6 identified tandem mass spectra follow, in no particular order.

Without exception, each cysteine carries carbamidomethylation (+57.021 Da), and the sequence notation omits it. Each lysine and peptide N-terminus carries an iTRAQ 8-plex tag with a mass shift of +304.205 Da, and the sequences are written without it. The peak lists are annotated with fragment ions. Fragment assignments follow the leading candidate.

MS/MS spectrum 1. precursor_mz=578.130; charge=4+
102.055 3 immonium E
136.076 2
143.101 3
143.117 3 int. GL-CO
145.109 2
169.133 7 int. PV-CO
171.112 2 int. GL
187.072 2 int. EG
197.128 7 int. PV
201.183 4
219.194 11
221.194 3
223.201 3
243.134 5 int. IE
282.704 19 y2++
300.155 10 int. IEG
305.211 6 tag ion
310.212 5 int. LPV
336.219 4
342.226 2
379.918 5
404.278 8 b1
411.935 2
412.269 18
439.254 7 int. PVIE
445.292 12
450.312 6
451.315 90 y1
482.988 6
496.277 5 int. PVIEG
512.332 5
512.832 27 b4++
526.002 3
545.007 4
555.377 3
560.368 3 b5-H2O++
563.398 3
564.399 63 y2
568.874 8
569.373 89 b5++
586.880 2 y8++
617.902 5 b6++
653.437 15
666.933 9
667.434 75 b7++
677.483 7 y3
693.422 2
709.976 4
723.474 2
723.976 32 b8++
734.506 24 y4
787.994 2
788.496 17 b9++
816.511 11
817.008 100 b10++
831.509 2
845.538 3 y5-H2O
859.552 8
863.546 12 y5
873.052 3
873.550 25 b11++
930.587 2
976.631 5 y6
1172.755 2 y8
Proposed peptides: {"VSTKLPVIEGLLK": 0.99}
Calculated monoisotopic mass: 2308.4862 Da

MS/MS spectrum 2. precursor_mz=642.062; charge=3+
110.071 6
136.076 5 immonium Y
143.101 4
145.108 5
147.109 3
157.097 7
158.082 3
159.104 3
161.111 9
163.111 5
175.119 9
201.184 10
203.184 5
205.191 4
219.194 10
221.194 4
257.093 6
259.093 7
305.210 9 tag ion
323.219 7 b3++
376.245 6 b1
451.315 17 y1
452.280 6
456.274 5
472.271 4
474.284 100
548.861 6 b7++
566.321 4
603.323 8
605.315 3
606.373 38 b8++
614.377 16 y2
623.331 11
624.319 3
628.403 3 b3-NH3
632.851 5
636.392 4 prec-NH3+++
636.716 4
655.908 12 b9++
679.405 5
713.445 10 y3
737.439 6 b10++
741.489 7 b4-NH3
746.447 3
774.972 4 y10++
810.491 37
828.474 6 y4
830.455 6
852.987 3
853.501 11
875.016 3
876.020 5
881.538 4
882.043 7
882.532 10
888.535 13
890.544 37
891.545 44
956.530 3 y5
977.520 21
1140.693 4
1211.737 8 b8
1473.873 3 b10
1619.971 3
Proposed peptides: {"ALRLPLQDVYK": 0.99}
Calculated monoisotopic mass: 1923.1767 Da

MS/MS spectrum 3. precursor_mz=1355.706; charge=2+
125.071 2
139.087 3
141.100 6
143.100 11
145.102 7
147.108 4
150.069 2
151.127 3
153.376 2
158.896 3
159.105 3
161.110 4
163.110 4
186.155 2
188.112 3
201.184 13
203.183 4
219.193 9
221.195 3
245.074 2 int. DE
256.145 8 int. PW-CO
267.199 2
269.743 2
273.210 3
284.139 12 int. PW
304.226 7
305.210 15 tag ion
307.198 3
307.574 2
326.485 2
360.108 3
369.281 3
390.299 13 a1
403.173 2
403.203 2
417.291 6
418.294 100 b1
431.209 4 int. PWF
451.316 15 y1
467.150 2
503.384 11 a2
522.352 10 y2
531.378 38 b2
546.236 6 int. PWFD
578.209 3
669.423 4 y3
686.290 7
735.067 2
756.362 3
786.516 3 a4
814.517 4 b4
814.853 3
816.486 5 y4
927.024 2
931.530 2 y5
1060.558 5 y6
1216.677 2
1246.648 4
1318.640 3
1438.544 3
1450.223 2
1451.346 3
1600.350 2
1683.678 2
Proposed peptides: {"LLPWFDGM(ox)LAADEDFFAK": 0.99}
Calculated monoisotopic mass: 2709.3974 Da

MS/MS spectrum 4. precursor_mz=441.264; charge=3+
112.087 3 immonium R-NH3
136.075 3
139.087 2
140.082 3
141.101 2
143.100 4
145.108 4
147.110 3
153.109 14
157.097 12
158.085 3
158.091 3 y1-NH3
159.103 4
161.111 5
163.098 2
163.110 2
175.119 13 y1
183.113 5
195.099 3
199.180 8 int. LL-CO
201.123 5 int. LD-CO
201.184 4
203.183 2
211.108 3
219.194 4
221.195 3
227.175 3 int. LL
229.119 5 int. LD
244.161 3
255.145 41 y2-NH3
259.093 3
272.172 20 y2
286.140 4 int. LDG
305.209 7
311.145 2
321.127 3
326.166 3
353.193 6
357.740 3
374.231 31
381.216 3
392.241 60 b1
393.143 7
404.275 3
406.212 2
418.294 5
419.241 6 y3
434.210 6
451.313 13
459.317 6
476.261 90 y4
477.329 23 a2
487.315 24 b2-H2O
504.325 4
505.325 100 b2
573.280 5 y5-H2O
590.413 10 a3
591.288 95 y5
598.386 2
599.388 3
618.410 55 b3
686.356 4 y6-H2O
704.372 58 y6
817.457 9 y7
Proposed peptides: {"SLLLDGFPR": 0.99}
Calculated monoisotopic mass: 1320.7708 Da

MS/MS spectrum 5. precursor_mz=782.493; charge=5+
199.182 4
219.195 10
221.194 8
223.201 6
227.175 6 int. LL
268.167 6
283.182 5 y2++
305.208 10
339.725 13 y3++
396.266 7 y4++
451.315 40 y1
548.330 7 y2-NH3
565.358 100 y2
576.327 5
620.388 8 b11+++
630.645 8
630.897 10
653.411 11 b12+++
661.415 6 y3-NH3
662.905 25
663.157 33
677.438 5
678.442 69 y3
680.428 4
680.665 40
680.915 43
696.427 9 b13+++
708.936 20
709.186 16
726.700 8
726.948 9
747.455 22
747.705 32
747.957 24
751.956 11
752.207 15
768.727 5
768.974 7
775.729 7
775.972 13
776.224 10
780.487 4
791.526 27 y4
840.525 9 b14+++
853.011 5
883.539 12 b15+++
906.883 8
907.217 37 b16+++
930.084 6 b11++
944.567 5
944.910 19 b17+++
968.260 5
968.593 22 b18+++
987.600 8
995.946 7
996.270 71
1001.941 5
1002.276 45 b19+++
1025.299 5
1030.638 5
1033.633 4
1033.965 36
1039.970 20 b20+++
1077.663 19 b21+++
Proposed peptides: {"TKRPLLIIAEDVEKEALATLILNK": 0.90}
Calculated monoisotopic mass: 3907.4160 Da

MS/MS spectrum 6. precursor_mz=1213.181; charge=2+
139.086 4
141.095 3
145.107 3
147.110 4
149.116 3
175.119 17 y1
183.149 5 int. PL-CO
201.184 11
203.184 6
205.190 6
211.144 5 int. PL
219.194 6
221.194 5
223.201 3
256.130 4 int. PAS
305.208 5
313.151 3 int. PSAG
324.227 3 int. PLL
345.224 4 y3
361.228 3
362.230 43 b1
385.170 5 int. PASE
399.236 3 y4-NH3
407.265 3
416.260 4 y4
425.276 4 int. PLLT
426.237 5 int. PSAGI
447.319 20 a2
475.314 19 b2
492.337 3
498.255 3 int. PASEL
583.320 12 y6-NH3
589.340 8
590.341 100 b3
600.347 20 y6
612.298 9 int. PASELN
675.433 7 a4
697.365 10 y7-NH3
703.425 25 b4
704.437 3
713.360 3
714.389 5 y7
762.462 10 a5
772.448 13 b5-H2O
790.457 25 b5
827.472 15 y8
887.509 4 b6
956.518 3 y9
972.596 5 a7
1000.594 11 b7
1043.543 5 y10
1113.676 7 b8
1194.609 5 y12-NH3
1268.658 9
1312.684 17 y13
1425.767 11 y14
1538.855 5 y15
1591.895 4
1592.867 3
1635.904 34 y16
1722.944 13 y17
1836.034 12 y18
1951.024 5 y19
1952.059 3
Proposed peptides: {"GLDLSPLLTPASELNPSAGIR": 0.99}
Calculated monoisotopic mass: 2424.3531 Da

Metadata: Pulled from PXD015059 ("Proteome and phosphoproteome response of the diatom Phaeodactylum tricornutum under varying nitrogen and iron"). Sample origin: Phaeodactylum tricornutum. The peptides result from digestion with trypsin. Which instrument? LTQ Orbitrap Velos.